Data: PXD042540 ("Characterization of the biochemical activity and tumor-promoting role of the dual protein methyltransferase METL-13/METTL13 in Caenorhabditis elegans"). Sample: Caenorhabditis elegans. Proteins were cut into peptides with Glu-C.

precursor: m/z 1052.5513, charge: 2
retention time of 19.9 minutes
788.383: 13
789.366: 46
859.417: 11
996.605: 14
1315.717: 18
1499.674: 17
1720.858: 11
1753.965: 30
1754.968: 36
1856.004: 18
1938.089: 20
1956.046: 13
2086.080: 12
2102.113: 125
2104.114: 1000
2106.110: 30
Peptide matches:
1. TGIIKPGMVVTFAPQN[+0.9840]VTTE	25%
2. TGIIKPGMVVTFAPQNVTTE via the M+1 peak	25%
3. TGIIKPGMVVTFAPQ[+0.9840]NVTTE	10%
Measured neutral mass: 2103.088 Da
Fragment matches under the best match: 789.366 is y7; 996.605 is b10; 1754.968 is b17; 1856.004 is b18